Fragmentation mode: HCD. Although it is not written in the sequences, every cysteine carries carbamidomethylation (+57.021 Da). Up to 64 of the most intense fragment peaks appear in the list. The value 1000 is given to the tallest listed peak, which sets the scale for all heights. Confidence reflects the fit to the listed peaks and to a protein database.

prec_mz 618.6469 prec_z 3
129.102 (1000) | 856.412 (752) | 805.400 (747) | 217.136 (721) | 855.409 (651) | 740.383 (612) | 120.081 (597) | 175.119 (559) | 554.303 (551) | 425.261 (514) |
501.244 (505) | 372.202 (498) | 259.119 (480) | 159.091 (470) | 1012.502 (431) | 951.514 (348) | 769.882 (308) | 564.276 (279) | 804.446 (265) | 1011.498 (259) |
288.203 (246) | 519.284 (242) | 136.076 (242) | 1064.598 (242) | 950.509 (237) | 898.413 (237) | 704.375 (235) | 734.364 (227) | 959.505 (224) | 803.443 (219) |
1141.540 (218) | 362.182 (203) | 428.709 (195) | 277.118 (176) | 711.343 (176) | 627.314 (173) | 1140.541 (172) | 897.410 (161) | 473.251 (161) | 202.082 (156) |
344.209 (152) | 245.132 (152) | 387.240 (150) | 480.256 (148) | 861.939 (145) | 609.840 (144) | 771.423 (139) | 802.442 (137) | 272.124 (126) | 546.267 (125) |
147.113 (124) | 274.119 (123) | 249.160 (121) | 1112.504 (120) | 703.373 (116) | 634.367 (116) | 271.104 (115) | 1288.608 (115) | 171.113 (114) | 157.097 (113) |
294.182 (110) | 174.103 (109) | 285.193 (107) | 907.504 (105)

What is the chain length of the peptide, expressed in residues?
Number of residues: 15.

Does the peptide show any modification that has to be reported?
Nope.

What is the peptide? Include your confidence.
KGHPFFEGVDWEHIR, 0.90

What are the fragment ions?
120.08  imm F
159.09  imm W
175.12  y1
272.12  int(GVD)
288.20  y2
362.18  y5-NH3²⁺
425.26  y3
554.30  y4
740.38  y5
855.41  y6
1011.50  y8
1140.54  y9
1141.54  y9 M+1